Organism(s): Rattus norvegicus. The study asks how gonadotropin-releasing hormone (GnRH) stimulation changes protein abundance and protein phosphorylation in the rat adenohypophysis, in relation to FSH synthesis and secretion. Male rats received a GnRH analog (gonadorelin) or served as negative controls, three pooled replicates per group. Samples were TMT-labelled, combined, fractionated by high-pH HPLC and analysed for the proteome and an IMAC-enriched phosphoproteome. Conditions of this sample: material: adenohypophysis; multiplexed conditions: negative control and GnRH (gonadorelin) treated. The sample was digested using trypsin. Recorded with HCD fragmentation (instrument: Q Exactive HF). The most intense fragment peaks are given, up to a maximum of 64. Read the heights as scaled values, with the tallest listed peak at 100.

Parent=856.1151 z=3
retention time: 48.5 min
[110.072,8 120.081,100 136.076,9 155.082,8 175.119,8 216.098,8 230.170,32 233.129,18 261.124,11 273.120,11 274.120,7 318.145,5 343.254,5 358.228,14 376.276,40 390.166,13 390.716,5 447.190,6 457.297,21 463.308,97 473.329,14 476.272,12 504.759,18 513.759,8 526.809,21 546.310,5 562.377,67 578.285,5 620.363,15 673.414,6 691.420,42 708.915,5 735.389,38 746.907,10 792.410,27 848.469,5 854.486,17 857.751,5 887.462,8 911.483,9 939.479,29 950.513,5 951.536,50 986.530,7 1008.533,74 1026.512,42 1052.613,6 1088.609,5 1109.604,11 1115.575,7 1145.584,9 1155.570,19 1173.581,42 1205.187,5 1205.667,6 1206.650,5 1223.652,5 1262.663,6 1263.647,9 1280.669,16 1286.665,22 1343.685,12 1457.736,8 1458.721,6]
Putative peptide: (+229.16)-QVYDGFSFIGNTGPYEVSK(+229.16)
Conf.: almost certain, 99%
Modifications: a TMT 6/10/11-plex tag on the N-terminus and a TMT 6/10/11-plex tag on K19
Molecular formula: C113[13C]8H178N24[15N]2O35
Matched intensity: 78%
Cleavages seen: 17 of 18
Organism: Rattus norvegicus
Neutral mass: 2565.323 Da
Order not shown by the fragments: T12-G13
Annotation: 120.081 immonium F | 136.076 immonium Y | 155.082 internal GP | 216.098 internal NT | 230.170 whole tag | 233.129 internal PY-CO | 261.124 internal PY | 273.120 internal GNT | 318.145 internal GPY | 358.228 b1 | 376.276 y1 | 390.166 internal PYE | 447.190 internal GPYE | 457.297 b2 | 463.308 y2 | 476.272 y6++ | 562.377 y3 | 620.363 b3 | 673.414 y4-H2O | 691.420 y4 | 735.389 b4 | 792.410 b5 | 854.486 y5 | 911.483 a6 | 939.479 b6 | 951.536 y6 | 1026.512 b7 | 1109.604 y8 | 1145.584 a8 | 1155.570 b8-H2O | 1173.581 b8 | 1223.652 y9 | 1262.663 y10-H2O | 1263.647 y10-NH3 | 1280.669 y10 | 1286.665 b9 | 1343.685 b10 | 1457.736 b11